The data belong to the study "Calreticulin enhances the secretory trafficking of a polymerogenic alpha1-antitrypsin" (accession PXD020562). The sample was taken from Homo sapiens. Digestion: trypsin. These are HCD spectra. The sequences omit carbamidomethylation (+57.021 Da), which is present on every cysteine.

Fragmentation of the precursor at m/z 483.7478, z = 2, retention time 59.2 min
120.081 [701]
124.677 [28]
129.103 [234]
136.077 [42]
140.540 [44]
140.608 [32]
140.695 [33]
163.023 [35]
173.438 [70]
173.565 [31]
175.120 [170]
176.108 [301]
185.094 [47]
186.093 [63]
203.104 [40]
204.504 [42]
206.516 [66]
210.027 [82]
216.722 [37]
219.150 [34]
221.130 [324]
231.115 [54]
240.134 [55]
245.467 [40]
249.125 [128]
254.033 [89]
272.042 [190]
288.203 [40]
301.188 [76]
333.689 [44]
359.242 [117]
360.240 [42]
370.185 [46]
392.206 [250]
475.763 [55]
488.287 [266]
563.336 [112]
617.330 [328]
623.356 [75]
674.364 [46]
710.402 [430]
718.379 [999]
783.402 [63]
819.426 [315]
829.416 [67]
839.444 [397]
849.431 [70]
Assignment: FTTEEALR (confidence 99%)
Monoisotopic mass: 965.4818 Da
Precursor mass error: -0.8 ppm
Explained intensity: 52%
Bond coverage: 7 of 7
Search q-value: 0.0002
From protein: Serine/threonine-protein kinase Chk2 (CHEK2, O96017)
Order not fixed by the main ion series: none
Ions assigned: [(120.08, "immonium F"), (175.12, "y1+"), (185.09, "int TT-H2O"), (203.10, "int TT"), (221.13, "a2+"), (231.12, "b2-H2O+"), (249.13, "b2+"), (288.20, "y2+"), (359.24, "y3+"), (488.29, "y4+"), (617.33, "y5+"), (718.38, "y6+"), (819.43, "y7+")]